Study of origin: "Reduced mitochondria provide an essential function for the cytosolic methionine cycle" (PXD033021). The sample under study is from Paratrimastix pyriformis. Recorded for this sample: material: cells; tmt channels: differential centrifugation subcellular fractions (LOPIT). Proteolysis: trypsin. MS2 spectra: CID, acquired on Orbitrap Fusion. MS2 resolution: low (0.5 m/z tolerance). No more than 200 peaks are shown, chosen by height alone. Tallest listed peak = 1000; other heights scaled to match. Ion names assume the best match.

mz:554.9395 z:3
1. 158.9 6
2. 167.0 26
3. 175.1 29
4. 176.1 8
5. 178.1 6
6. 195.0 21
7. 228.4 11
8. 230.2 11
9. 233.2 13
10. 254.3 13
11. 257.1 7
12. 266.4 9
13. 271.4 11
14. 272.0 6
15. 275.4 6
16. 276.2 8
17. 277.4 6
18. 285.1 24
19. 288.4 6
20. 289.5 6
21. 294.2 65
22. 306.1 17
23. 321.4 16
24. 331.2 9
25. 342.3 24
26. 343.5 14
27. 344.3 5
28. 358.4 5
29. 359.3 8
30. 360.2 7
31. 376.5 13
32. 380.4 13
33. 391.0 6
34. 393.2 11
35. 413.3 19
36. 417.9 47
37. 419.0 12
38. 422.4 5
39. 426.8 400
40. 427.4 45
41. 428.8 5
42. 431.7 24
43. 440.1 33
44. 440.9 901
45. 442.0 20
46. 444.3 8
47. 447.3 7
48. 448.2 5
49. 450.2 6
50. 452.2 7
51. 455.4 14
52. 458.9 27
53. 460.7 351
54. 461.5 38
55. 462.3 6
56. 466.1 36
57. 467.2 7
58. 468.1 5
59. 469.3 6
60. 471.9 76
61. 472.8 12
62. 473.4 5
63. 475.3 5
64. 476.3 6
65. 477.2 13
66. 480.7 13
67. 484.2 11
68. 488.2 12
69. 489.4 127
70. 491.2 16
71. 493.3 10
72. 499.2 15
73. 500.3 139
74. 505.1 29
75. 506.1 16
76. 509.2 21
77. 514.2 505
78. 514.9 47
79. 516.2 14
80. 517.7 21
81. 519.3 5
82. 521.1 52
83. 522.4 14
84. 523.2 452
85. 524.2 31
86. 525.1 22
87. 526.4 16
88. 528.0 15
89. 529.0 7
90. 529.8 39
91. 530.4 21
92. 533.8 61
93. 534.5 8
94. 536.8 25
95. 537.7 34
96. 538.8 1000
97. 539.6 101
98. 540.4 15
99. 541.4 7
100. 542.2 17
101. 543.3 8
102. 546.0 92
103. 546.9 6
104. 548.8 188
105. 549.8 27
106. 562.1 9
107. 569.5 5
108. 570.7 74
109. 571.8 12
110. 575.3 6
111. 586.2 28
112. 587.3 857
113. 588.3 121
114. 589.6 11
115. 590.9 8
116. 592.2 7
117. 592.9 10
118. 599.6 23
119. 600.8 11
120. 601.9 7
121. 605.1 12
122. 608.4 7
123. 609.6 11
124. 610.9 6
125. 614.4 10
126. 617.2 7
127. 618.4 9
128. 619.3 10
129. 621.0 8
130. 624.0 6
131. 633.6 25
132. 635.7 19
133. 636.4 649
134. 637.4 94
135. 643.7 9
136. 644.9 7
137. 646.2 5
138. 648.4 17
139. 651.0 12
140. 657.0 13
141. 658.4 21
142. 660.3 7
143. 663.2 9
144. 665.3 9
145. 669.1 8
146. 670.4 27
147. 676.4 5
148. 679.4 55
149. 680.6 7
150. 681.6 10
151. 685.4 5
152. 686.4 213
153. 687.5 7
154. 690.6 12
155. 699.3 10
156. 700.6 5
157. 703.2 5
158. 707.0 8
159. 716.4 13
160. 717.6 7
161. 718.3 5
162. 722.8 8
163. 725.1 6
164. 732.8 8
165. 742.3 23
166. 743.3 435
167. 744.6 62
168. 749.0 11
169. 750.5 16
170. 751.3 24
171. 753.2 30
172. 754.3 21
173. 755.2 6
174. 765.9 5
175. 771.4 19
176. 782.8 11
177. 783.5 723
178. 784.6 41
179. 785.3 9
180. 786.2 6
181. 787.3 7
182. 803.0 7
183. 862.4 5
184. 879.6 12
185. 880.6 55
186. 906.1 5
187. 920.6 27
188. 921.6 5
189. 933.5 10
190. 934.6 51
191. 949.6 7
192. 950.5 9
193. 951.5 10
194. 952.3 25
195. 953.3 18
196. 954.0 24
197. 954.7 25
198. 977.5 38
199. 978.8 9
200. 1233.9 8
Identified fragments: 175.1 y1, 466.1 y3, 523.2 y4, 636.4 y5, 783.5 y6, 460.7 y7 2+, 977.5 y8, 489.4 y8 2+, 538.8 y9 2+, 587.3 b3, 686.4 b4, 743.3 b5, 880.6 b6, 514.2 b7 2+, 570.7 b8 2+, 679.4 b10 2+, 440.9 b6 2+ or y11 3+, 548.8 p-H2O 3+, 467.2 y3 isotope, 524.2 y4 isotope, 588.3 b3 isotope, 637.4 y5 isotope, 687.5 b4 isotope, 784.6 y6 isotope
Candidate: [TMT6plex]-NQDVGHFIGC[Carbamidomethyl]MR [99%]
Chemical formula: C67[13C]4H112N21[15N]O20S2; Intensity explained: 68%; Bond coverage: 9 of 11; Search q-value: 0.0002; From protein: Malate dehydrogenase (PAPYR_213, A0ABQ8UWY7); Protein's organism: Paratrimastix pyriformis; Residues whose order the peaks leave open: N1-D3